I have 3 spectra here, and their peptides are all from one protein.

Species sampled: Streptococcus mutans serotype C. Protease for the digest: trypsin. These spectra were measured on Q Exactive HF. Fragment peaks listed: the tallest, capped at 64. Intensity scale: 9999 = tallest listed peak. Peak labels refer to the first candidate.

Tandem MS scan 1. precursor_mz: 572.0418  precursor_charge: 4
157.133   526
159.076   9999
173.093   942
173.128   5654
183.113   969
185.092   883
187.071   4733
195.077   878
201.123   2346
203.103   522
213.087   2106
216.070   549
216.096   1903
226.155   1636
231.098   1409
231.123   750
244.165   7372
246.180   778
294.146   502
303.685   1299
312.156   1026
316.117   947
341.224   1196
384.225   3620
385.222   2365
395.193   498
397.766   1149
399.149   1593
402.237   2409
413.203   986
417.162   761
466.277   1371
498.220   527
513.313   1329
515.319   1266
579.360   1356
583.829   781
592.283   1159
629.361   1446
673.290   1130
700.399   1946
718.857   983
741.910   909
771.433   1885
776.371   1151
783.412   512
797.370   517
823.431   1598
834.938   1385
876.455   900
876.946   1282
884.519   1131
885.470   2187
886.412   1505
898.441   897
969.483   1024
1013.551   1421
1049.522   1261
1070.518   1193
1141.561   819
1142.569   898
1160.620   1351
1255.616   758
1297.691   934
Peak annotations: 159.08 (a2), 173.09 (internal TA), 173.13 (internal TV-CO), 183.11 (internal TV-H2O), 187.07 (b2), 201.12 (internal TV), 203.10 (internal ET-CO), 213.09 (internal ET-H2O), 226.16 (y2-H2O), 231.10 (internal ET), 244.17 (y2), 316.12 (b3), 384.23 (y4-H2O), 399.15 (b4-H2O), 402.24 (y4), 417.16 (b4), 498.22 (b5-H2O), 515.32 (y5), 629.36 (y6), 700.40 (y7), 741.91 (y14++), 771.43 (y8), 834.94 (y16++), 876.46 (y17-H2O++), 876.95 (y17-NH3++), 884.52 (y9), 885.47 (y17++), 1160.62 (y11), 1297.69 (y12)
Putative peptide: DAETVTADGKHFELAANIGTPK
How sure: almost certain

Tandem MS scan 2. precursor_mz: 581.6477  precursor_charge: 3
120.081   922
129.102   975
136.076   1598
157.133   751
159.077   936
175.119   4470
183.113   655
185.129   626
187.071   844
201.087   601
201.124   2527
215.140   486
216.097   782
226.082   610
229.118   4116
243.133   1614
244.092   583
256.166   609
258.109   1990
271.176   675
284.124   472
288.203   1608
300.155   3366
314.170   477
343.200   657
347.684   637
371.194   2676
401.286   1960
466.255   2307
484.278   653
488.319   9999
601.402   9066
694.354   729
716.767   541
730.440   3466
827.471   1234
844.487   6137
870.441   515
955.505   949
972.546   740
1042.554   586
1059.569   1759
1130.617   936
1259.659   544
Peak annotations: 157.13 (internal AL-CO), 159.08 (internal AS), 175.12 (y1), 185.13 (internal AL), 187.07 (internal DA), 201.09 (internal EA), 201.12 (a2), 215.14 (internal LE-CO), 216.10 (internal SQ), 226.08 (internal NE-H2O), 229.12 (b2), 243.13 (internal LE), 244.09 (internal NE), 256.17 (internal AAL), 258.11 (internal DAA), 271.18 (y2-NH3), 288.20 (y2), 300.16 (b3), 314.17 (internal ALE), 343.20 (a4), 371.19 (b4), 401.29 (y3), 484.28 (b5), 488.32 (y4), 601.40 (y5), 730.44 (y6), 844.49 (y7), 972.55 (y8), 1042.55 (y9-NH3), 1059.57 (y9), 1130.62 (y10), 1259.66 (y11)
Putative peptide: LDAALEASQNELSLIR
How sure: almost certain

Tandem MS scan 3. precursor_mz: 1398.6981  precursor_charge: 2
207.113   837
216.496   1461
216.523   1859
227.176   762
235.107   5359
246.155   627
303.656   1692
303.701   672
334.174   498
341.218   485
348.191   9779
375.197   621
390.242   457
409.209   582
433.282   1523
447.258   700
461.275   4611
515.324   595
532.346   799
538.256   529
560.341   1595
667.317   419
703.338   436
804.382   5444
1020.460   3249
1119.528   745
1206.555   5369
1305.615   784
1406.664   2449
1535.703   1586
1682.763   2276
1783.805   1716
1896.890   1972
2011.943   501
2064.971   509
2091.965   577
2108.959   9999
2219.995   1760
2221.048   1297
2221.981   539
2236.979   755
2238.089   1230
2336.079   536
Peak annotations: 207.11 (a2), 227.18 (internal LL), 235.11 (b2), 246.16 (y2), 341.22 (internal LVQ), 348.19 (b3), 375.20 (y3), 433.28 (a4), 461.28 (b4), 532.35 (a5), 560.34 (b5), 703.34 (y6), 804.38 (y7), 1020.46 (y9), 1119.53 (y10), 1206.56 (y11), 1305.62 (y12), 1406.66 (y13), 1535.70 (y14), 1682.76 (y15), 1783.81 (y16), 1896.89 (y17), 2011.94 (y18), 2091.97 (y19-NH3), 2108.96 (y19), 2220.00 (y20-NH3), 2336.08 (y21)
Putative peptide: AYLLVQPDLTFETVSVTDTQAEEAR
How sure: almost certain

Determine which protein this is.
Phosphoenolpyruvate-protein phosphotransferase (ptsI, P45595).

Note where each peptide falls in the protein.
AYLLVQPDLTFETVSVTDTQAEEAR (19-43), LDAALEASQNELSLIR (44-59), DAETVTADGKHFELAANIGTPK (260-281).

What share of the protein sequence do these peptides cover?
Sequence coverage is 11% (63 of 577 residues).